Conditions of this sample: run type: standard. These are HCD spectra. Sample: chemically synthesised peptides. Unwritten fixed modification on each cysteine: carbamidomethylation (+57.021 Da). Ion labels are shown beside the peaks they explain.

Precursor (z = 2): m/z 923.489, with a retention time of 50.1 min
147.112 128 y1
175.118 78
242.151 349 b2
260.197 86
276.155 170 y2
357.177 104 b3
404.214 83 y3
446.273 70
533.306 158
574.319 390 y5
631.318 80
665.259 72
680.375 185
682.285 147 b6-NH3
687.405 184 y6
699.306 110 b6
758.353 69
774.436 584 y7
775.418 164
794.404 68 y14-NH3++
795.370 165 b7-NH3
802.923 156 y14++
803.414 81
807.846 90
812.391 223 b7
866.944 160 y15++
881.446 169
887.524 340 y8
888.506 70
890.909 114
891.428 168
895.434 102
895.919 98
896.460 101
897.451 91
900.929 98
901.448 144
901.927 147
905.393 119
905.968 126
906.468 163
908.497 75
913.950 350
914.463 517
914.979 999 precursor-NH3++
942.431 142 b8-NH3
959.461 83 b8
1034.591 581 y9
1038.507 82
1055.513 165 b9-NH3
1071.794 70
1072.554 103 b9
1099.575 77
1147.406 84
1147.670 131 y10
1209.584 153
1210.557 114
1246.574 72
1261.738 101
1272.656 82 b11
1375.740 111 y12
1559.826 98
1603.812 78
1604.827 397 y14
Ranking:
* IQDNNNLFLSLGLQEK (near certain)
Modifications: none
Molecular formula: C81H132N22O27
Monoisotopic mass: 1844.9632 Da
Share of listed intensity explained: 57%
Order taken from the database: G12-L13